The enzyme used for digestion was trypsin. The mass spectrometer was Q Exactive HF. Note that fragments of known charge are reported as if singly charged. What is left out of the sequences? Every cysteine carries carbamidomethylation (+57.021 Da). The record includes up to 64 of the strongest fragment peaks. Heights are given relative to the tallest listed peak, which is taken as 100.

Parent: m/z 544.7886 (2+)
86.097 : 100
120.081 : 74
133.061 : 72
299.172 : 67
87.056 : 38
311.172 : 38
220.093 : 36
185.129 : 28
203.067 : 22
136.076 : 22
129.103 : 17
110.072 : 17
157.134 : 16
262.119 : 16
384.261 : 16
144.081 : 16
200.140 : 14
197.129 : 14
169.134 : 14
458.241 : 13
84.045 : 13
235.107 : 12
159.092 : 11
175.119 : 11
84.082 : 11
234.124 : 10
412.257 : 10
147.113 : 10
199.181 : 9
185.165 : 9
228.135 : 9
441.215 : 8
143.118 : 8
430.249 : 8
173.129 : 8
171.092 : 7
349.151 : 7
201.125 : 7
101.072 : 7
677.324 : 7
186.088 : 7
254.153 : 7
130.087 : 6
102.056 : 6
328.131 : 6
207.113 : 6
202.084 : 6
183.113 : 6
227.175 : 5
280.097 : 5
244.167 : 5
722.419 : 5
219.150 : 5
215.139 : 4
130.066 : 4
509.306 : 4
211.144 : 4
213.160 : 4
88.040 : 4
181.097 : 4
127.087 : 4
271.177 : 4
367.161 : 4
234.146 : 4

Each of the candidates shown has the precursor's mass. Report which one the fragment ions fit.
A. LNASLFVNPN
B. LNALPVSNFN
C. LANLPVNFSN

LANLPVNFSN, candidate C. The matched b and y ions number 3 for A, 6 for B and 9 for C.

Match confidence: 99%
Ion assignments: 86.097: imm(L/I) | 87.056: imm(N) | 120.081: imm(F) | 133.061: y1 | 157.134: a2 | 169.134: int. PV-CO | 185.129: b2 | 186.088: int. AN | 197.129: int. PV | 200.140: int. NL-CO | 202.084: y2-H2O | 203.067: y2-NH3 | 207.113: int. FS-CO | 211.144: int. LP | 220.093: y2 | 228.135: int. NL | 234.124: int. NF-CO | 235.107: int. FS | 262.119: int. NF | 271.177: a3 | 299.172: b3 | 311.172: int. PVN | 349.151: y3-H2O | 367.161: y3 | 384.261: a4 | 412.257: b4 | 458.241: int. PVNF | 509.306: b5 | 677.324: y6 | 722.419: b7